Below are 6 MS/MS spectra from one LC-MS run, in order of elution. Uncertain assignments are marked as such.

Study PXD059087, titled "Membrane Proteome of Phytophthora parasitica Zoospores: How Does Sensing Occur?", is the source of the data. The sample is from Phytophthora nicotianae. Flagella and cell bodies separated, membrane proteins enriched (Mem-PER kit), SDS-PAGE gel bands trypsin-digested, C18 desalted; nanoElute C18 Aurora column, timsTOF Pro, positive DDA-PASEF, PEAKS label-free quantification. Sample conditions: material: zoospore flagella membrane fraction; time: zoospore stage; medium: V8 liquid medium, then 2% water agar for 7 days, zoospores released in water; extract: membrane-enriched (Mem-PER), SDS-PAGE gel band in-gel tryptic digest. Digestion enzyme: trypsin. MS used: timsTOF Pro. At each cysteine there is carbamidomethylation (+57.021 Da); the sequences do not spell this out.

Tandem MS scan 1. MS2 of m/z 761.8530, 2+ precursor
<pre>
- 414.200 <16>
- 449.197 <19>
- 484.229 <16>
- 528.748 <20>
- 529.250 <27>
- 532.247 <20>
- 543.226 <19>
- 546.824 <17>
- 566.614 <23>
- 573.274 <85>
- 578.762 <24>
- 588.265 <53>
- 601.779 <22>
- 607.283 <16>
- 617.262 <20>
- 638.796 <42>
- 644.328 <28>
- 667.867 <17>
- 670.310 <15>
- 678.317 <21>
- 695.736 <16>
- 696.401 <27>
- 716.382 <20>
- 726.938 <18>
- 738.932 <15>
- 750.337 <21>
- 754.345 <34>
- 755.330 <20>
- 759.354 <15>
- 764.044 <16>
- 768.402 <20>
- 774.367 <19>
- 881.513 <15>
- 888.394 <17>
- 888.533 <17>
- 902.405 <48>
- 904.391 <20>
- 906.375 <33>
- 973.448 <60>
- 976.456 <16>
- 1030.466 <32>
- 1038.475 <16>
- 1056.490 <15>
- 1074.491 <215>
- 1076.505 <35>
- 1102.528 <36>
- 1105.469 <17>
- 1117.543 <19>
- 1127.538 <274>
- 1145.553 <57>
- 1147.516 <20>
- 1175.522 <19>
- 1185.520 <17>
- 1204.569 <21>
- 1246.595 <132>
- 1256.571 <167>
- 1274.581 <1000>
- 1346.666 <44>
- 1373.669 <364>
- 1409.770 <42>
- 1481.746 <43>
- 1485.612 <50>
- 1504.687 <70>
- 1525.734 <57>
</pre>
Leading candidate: VASEEKEEATAEVM - almost certain
Modifications: none
Calculated mass: 1521.6869 Da
Fragment ions:
<pre>
- 414.200 <16> "unassigned"
- 449.197 <19> "unassigned"
- 484.229 <16> "unassigned"
- 528.748 <20> "b10-H2O++"
- 529.250 <27> "unassigned"
- 532.247 <20> "y5-H2O"
- 543.226 <19> "unassigned"
- 546.824 <17> "unassigned"
- 566.614 <23> "unassigned"
- 573.274 <85> "b11++"
- 578.762 <24> "unassigned"
- 588.265 <53> "unassigned"
- 601.779 <22> "unassigned"
- 607.283 <16> "unassigned"
- 617.262 <20> "unassigned"
- 638.796 <42> "unassigned"
- 644.328 <28> "b6"
- 667.867 <17> "unassigned"
- 670.310 <15> "unassigned"
- 678.317 <21> "b13-H2O++"
- 695.736 <16> "unassigned"
- 696.401 <27> "unassigned"
- 716.382 <20> "unassigned"
- 726.938 <18> "unassigned"
- 738.932 <15> "unassigned"
- 750.337 <21> "y7"
- 754.345 <34> "unassigned"
- 755.330 <20> "unassigned"
- 759.354 <15> "unassigned"
- 764.044 <16> "unassigned"
- 768.402 <20> "unassigned"
- 774.367 <19> "unassigned"
- 881.513 <15> "unassigned"
- 888.394 <17> "unassigned"
- 888.533 <17> "unassigned"
- 902.405 <48> "b8"
- 904.391 <20> "unassigned"
- 906.375 <33> "unassigned"
- 973.448 <60> "b9"
- 976.456 <16> "unassigned"
- 1030.466 <32> "unassigned"
- 1038.475 <16> "unassigned"
- 1056.490 <15> "b10-H2O"
- 1074.491 <215> "b10"
- 1076.505 <35> "unassigned"
- 1102.528 <36> "unassigned"
- 1105.469 <17> "unassigned"
- 1117.543 <19> "a11"
- 1127.538 <274> "b11-H2O"
- 1145.553 <57> "b11"
- 1147.516 <20> "unassigned"
- 1175.522 <19> "unassigned"
- 1185.520 <17> "unassigned"
- 1204.569 <21> "unassigned"
- 1246.595 <132> "unassigned"
- 1256.571 <167> "b12-H2O"
- 1274.581 <1000> "b12"
- 1346.666 <44> "unassigned"
- 1373.669 <364> "b13"
- 1409.770 <42> "unassigned"
- 1481.746 <43> "unassigned"
- 1485.612 <50> "unassigned"
- 1504.687 <70> "unassigned"
- 1525.734 <57> "unassigned"
</pre>

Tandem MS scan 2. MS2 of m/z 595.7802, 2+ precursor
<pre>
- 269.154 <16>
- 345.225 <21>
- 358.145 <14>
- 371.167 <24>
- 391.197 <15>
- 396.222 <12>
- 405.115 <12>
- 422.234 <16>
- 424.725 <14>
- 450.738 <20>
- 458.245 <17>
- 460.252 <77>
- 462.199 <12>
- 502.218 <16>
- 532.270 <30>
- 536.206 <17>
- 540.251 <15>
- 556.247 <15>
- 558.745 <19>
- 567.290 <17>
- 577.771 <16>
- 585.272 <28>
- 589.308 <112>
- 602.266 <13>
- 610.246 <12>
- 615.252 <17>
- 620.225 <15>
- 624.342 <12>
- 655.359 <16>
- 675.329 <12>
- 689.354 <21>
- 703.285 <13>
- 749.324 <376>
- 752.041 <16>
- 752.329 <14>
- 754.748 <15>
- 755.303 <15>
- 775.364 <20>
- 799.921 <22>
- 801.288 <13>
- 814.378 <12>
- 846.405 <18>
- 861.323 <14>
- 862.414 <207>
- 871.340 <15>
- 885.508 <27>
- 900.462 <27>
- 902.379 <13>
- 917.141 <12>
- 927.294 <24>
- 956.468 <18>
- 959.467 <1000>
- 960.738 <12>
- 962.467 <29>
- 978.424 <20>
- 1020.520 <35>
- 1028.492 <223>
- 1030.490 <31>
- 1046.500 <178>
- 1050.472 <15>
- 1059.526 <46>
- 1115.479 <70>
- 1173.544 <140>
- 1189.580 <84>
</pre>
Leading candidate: GSSPICEDIGR - almost certain
Modifications: only the fixed ones
Calculated mass: 1189.5397 Da
Fragment ions:
<pre>
- 269.154 <16> "unassigned"
- 345.225 <21> "y3"
- 358.145 <14> "unassigned"
- 371.167 <24> "unassigned"
- 391.197 <15> "unassigned"
- 396.222 <12> "unassigned"
- 405.115 <12> "unassigned"
- 422.234 <16> "unassigned"
- 424.725 <14> "unassigned"
- 450.738 <20> "unassigned"
- 458.245 <17> "unassigned"
- 460.252 <77> "y4"
- 462.199 <12> "unassigned"
- 502.218 <16> "unassigned"
- 532.270 <30> "unassigned"
- 536.206 <17> "unassigned"
- 540.251 <15> "unassigned"
- 556.247 <15> "unassigned"
- 558.745 <19> "y10-NH3++"
- 567.290 <17> "unassigned"
- 577.771 <16> "unassigned"
- 585.272 <28> "unassigned"
- 589.308 <112> "y5"
- 602.266 <13> "b6"
- 610.246 <12> "unassigned"
- 615.252 <17> "internal PICED"
- 620.225 <15> "unassigned"
- 624.342 <12> "unassigned"
- 655.359 <16> "unassigned"
- 675.329 <12> "unassigned"
- 689.354 <21> "unassigned"
- 703.285 <13> "unassigned"
- 749.324 <376> "y6"
- 752.041 <16> "unassigned"
- 752.329 <14> "unassigned"
- 754.748 <15> "unassigned"
- 755.303 <15> "unassigned"
- 775.364 <20> "unassigned"
- 799.921 <22> "unassigned"
- 801.288 <13> "unassigned"
- 814.378 <12> "unassigned"
- 846.405 <18> "unassigned"
- 861.323 <14> "unassigned"
- 862.414 <207> "y7"
- 871.340 <15> "unassigned"
- 885.508 <27> "unassigned"
- 900.462 <27> "unassigned"
- 902.379 <13> "unassigned"
- 917.141 <12> "unassigned"
- 927.294 <24> "unassigned"
- 956.468 <18> "unassigned"
- 959.467 <1000> "y8"
- 960.738 <12> "unassigned"
- 962.467 <29> "unassigned"
- 978.424 <20> "unassigned"
- 1020.520 <35> "unassigned"
- 1028.492 <223> "y9-H2O"
- 1030.490 <31> "unassigned"
- 1046.500 <178> "y9"
- 1050.472 <15> "unassigned"
- 1059.526 <46> "unassigned"
- 1115.479 <70> "unassigned"
- 1173.544 <140> "unassigned"
- 1189.580 <84> "unassigned"
</pre>

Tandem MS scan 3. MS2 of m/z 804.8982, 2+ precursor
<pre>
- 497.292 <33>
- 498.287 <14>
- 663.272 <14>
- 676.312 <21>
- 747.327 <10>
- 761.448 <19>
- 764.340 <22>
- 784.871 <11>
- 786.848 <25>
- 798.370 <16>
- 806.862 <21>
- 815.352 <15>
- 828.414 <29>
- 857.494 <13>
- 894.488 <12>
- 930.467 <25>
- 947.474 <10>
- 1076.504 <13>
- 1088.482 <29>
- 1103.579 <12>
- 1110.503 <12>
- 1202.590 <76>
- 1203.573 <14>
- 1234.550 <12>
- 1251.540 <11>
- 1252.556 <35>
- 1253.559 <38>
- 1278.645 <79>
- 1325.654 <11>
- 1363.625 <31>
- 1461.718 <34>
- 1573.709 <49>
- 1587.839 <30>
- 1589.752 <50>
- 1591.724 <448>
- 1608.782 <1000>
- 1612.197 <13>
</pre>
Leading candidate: none found

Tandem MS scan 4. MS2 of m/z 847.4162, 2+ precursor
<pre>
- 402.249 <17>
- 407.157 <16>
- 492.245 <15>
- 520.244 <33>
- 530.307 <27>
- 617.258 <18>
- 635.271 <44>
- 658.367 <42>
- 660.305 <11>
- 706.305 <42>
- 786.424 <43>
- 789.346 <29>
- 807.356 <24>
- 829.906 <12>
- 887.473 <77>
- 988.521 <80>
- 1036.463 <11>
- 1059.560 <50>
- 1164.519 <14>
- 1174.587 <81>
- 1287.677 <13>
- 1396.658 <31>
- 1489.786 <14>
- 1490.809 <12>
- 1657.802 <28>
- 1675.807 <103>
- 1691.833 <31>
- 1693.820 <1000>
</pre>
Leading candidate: FGSDLDATTQQQLNR - almost certain
Modifications: none
Calculated mass: 1692.8067 Da
Fragment ions:
<pre>
- 402.249 <17> "y3"
- 407.157 <16> "b4"
- 492.245 <15> "a5"
- 520.244 <33> "b5"
- 530.307 <27> "y4"
- 617.258 <18> "b6-H2O"
- 635.271 <44> "b6"
- 658.367 <42> "y5"
- 660.305 <11> "unassigned"
- 706.305 <42> "b7"
- 786.424 <43> "y6"
- 789.346 <29> "b8-H2O"
- 807.356 <24> "b8"
- 829.906 <12> "unassigned"
- 887.473 <77> "y7"
- 988.521 <80> "y8"
- 1036.463 <11> "b10"
- 1059.560 <50> "y9"
- 1164.519 <14> "b11"
- 1174.587 <81> "y10"
- 1287.677 <13> "y11"
- 1396.658 <31> "unassigned"
- 1489.786 <14> "unassigned"
- 1490.809 <12> "unassigned"
- 1657.802 <28> "unassigned"
- 1675.807 <103> "unassigned"
- 1691.833 <31> "unassigned"
- 1693.820 <1000> "p"
</pre>

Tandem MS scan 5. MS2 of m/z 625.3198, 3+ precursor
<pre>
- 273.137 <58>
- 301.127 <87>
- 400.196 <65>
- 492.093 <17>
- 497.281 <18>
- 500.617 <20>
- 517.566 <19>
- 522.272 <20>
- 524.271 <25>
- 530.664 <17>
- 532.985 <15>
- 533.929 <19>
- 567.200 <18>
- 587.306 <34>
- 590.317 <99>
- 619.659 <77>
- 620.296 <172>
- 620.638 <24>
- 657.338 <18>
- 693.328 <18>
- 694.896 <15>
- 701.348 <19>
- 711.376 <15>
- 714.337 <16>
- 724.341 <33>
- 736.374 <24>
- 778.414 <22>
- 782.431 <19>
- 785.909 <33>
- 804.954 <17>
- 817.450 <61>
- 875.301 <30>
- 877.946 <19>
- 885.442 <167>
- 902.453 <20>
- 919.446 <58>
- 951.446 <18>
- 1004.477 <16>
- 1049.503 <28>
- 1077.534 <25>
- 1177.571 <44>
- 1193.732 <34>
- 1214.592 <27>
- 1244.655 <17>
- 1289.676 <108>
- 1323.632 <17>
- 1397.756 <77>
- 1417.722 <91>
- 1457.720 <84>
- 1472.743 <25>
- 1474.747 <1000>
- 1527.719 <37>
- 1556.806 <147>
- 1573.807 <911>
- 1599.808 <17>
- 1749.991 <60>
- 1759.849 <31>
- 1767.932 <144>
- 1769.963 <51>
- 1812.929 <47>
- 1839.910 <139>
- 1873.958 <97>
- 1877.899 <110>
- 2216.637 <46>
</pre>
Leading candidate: NWVGQIQ[Deamidated]QHADVHVNK - more likely than not; NWVGQ[Deamidated]IQQHADVHVNK - less likely
The site of the modification is ambiguous.
Fragment ions (first sequence):
<pre>
- 273.137 <58> "a2"
- 301.127 <87> "b2"
- 400.196 <65> "b3"
- 492.093 <17> "unassigned"
- 497.281 <18> "y4"
- 500.617 <20> "unassigned"
- 517.566 <19> "unassigned"
- 522.272 <20> "unassigned"
- 524.271 <25> "y9++"
- 530.664 <17> "unassigned"
- 532.985 <15> "unassigned"
- 533.929 <19> "unassigned"
- 567.200 <18> "unassigned"
- 587.306 <34> "unassigned"
- 590.317 <99> "unassigned"
- 619.659 <77> "unassigned"
- 620.296 <172> "unassigned"
- 620.638 <24> "unassigned"
- 657.338 <18> "unassigned"
- 693.328 <18> "unassigned"
- 694.896 <15> "unassigned"
- 701.348 <19> "unassigned"
- 711.376 <15> "y6"
- 714.337 <16> "unassigned"
- 724.341 <33> "unassigned"
- 736.374 <24> "unassigned"
- 778.414 <22> "y14-H2O++"
- 782.431 <19> "y7"
- 785.909 <33> "unassigned"
- 804.954 <17> "unassigned"
- 817.450 <61> "unassigned"
- 875.301 <30> "unassigned"
- 877.946 <19> "unassigned"
- 885.442 <167> "unassigned"
- 902.453 <20> "y8-NH3"
- 919.446 <58> "unassigned"
- 951.446 <18> "unassigned"
- 1004.477 <16> "unassigned"
- 1049.503 <28> "unassigned"
- 1077.534 <25> "unassigned"
- 1177.571 <44> "unassigned"
- 1193.732 <34> "unassigned"
- 1214.592 <27> "unassigned"
- 1244.655 <17> "unassigned"
- 1289.676 <108> "y11"
- 1323.632 <17> "unassigned"
- 1397.756 <77> "unassigned"
- 1417.722 <91> "y12"
- 1457.720 <84> "y13-NH3"
- 1472.743 <25> "unassigned"
- 1474.747 <1000> "y13"
- 1527.719 <37> "unassigned"
- 1556.806 <147> "y14-NH3"
- 1573.807 <911> "y14"
- 1599.808 <17> "unassigned"
- 1749.991 <60> "unassigned"
- 1759.849 <31> "unassigned"
- 1767.932 <144> "unassigned"
- 1769.963 <51> "unassigned"
- 1812.929 <47> "unassigned"
- 1839.910 <139> "unassigned"
- 1873.958 <97> "unassigned"
- 1877.899 <110> "unassigned"
- 2216.637 <46> "unassigned"
</pre>

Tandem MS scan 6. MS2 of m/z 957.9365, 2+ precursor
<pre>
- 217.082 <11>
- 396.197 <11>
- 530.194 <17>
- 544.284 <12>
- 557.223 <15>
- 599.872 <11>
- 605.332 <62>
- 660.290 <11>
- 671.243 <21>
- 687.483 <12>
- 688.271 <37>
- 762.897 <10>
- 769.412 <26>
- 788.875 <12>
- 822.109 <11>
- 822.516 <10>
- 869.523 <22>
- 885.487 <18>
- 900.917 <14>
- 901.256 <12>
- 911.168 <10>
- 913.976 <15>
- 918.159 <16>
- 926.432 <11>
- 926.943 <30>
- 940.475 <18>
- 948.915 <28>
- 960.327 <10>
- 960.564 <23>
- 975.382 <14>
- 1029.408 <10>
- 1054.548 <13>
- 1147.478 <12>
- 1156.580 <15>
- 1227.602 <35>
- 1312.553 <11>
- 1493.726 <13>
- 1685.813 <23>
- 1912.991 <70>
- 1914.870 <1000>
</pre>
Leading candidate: NN[Deamidated]QCGIATDATYPIM[Oxidation]TK - about even; N[Deamidated]NQCGIATDATYPIM[Oxidation]TK - less likely; NNQ[Deamidated]CGIATDATYPIM[Oxidation]TK - less likely
The site of the modification is ambiguous.
Fragment ions (first sequence):
<pre>
- 217.082 <11> "unassigned"
- 396.197 <11> "unassigned"
- 530.194 <17> "unassigned"
- 544.284 <12> "unassigned"
- 557.223 <15> "unassigned"
- 599.872 <11> "unassigned"
- 605.332 <62> "y5"
- 660.290 <11> "unassigned"
- 671.243 <21> "b6-NH3"
- 687.483 <12> "unassigned"
- 688.271 <37> "b6"
- 762.897 <10> "unassigned"
- 769.412 <26> "unassigned"
- 788.875 <12> "unassigned"
- 822.109 <11> "unassigned"
- 822.516 <10> "unassigned"
- 869.523 <22> "unassigned"
- 885.487 <18> "unassigned"
- 900.917 <14> "y16++"
- 901.256 <12> "unassigned"
- 911.168 <10> "unassigned"
- 913.976 <15> "unassigned"
- 918.159 <16> "unassigned"
- 926.432 <11> "unassigned"
- 926.943 <30> "unassigned"
- 940.475 <18> "y8"
- 948.915 <28> "p-H2O++"
- 960.327 <10> "unassigned"
- 960.564 <23> "unassigned"
- 975.382 <14> "b9"
- 1029.408 <10> "b10-NH3"
- 1054.548 <13> "unassigned"
- 1147.478 <12> "b11"
- 1156.580 <15> "unassigned"
- 1227.602 <35> "y11"
- 1312.553 <11> "unassigned"
- 1493.726 <13> "y14-CH4SO"
- 1685.813 <23> "y15"
- 1912.991 <70> "unassigned"
- 1914.870 <1000> "p"
</pre>